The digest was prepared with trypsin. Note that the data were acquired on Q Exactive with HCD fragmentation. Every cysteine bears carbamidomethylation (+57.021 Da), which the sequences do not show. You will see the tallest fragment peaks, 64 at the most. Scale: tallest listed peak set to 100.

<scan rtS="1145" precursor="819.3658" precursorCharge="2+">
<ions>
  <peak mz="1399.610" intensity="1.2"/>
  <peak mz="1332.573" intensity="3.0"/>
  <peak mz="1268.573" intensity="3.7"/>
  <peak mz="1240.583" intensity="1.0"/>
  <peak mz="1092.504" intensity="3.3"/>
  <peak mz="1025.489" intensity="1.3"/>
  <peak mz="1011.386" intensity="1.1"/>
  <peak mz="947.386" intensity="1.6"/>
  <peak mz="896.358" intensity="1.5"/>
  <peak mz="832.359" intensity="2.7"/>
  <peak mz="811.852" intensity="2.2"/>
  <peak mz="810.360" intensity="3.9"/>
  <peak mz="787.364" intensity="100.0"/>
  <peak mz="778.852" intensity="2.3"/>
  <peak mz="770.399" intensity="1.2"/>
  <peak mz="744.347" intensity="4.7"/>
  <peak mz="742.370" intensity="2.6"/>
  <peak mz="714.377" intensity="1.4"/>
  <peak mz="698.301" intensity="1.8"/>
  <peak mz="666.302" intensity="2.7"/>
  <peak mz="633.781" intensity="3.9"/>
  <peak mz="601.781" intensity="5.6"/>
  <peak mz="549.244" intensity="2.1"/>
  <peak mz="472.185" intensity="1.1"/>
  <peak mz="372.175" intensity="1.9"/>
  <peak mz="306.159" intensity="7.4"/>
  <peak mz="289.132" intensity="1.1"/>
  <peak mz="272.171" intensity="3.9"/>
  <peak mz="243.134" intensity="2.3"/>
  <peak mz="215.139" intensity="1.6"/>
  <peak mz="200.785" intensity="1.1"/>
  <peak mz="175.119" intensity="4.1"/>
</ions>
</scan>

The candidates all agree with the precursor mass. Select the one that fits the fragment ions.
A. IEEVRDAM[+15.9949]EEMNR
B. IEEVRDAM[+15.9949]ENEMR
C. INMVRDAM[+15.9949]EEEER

IEEVRDAM[+15.9949]ENEMR, candidate B. The matched b and y ions number 9 for A, 11 for B and 1 for C.

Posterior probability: 0.99
Ions assigned: 175.119 -> y1, 215.139 -> a2, 243.134 -> b2, 289.132 -> y2-NH3, 306.159 -> y2, 372.175 -> b3, 549.244 -> y4, 601.781 -> y10-CH4SO++, 633.781 -> y10++, 666.302 -> y11-CH4SO++, 698.301 -> y11++, 714.377 -> a6, 742.370 -> b6, 787.364 -> parent-CH4SO++, 810.360 -> parent-H2O++, 832.359 -> y7-CH4SO, 896.358 -> y7, 947.386 -> y8-CH4SO, 1011.386 -> y8, 1025.489 -> b9-CH4SO, 1268.573 -> b11-CH4SO, 1332.573 -> b11, 1399.610 -> b12-CH4SO